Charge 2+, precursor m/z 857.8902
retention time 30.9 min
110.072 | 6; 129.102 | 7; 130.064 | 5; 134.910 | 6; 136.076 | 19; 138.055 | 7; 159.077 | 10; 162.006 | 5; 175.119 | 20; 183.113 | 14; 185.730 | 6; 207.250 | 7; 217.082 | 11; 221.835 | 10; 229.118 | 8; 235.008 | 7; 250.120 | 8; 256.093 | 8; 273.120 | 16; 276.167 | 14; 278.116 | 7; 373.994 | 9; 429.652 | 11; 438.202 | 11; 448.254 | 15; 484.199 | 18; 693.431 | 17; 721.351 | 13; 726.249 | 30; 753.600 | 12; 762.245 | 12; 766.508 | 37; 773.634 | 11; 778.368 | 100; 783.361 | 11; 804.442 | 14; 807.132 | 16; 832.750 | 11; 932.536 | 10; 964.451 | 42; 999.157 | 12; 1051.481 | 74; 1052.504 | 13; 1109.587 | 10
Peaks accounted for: 175.119 is y1 +R; 276.167 is y2 +T; 448.254 is y4 +AT; 721.351 is y6 +SE[Carbamidomethyl]; 778.368 is y7 +G; 964.451 is y8 +W; 1051.481 is y9 +S; 229.118 is b2 +LD; 484.199 is b5-NH3; 159.077 is internal-TG; 217.082 is internal-DT; 250.120 is internal-NY-CO; 273.120 is internal-TGN; 278.116 is internal-NY; 136.076 is immonium Y
Suggested sequence: LDTGNYSWGSE[Carbamidomethyl]ATTR 0.75

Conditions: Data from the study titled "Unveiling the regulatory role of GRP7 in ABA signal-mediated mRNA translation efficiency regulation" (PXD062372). The sample originates from Arabidopsis thaliana. For digestion, trypsin was used. Peptides were fragmented with HCD.